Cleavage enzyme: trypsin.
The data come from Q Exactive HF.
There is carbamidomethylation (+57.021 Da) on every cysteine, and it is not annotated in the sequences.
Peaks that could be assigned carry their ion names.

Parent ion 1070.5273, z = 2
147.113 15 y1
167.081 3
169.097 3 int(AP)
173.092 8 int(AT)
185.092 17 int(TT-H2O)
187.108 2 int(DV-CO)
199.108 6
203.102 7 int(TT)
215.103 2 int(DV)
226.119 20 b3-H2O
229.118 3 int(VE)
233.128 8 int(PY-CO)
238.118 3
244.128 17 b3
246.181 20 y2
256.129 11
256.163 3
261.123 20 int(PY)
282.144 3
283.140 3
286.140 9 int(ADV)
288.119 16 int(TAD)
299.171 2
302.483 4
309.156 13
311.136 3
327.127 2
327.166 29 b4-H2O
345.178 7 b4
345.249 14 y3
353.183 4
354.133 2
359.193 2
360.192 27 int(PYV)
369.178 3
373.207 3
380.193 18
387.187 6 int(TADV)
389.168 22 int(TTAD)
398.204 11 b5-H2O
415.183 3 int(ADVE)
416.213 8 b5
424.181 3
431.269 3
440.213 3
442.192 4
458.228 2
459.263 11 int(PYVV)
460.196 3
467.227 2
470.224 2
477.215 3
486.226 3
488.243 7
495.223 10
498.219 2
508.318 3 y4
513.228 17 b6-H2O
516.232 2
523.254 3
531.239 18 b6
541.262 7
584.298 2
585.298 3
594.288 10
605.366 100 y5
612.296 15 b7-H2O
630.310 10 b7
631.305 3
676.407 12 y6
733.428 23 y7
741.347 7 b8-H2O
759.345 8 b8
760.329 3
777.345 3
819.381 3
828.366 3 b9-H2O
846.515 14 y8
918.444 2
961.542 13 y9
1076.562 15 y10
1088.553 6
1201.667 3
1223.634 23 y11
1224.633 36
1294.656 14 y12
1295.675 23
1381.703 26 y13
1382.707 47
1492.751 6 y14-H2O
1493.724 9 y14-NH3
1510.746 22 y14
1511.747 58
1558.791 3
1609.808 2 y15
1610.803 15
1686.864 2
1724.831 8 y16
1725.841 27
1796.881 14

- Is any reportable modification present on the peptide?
  The answer is no.

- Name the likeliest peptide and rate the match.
  AATTADVESAFDDLGAPYVVK (confident, 99%)

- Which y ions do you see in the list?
  y1, y2, y3, y4, y5, y6, y7, y8, y9, y10, y11, y12, y13, y14, y15 and y16.

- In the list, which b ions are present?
  b3, b4, b5, b6, b7 and b8.

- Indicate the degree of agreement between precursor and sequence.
  Computed m/z 1070.5259, giving +1.3 ppm error.